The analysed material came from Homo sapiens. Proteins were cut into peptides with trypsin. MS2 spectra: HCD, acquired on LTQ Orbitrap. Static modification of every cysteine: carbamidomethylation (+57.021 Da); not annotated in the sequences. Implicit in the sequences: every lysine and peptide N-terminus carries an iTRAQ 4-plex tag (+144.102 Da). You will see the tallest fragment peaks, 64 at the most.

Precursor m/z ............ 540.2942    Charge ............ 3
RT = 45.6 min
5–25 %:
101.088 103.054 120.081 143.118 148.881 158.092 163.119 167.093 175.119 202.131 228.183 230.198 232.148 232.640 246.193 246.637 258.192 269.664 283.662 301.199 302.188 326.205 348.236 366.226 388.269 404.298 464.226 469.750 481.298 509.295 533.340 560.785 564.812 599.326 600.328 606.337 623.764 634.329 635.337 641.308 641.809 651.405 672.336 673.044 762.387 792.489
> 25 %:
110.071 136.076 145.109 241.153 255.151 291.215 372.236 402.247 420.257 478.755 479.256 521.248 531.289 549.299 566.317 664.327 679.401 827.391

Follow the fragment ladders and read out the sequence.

Precursor (3+) at m/z 540.2942: neutral mass 1617.861 Da.

y ladder as read from the C-terminus, with water plus a proton (19.018) as the base:
y1 291.215: +272.197 = K(+144.10)
y2 420.257: +129.042 = E
y3 549.299: +129.042 = E
y4 664.327: +115.028 = D
y5 827.391: +163.064 = Y
Going from the last y ion to the whole peptide (MH+): 791.48 = an unresolved gap

Reading from the N-terminal end, the b series starts at a proton (1.007):
b1 258.192: +257.185 = L/I with the terminal +144.10
b2 372.236: +114.044 = N
b3 509.295: +137.059 = H
b4 566.317: +57.022 = G
b5 679.401: +113.084 = L/I
b6 792.489: +113.088 = L/I

The peptide INHGILYDEEK is the match, with a theoretical mass of 1617.861 Da. The ladders do not distinguish L from I.

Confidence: 0.99
Assignments: 291.215: y1 +K | 420.257: y2 +E | 549.299: y3 +E | 664.327: y4 +D | 827.391: y5 +Y | 258.192: b1 +I | 372.236: b2 +N | 509.295: b3 +H | 255.151: b3^2 | 566.317: b4 +G | 283.662: b4^2 | 679.401: b5 +I | 792.489: b6 +L | 402.247: y2-H2O | 531.289: y3-H2O | 672.336: y10-H2O^2 | 246.637: b3-NH3^2 | 230.198: a1 | 481.298: a3 | 651.405: a5 | 110.071: imm(H) | 136.076: imm(Y) | 145.109: tag ion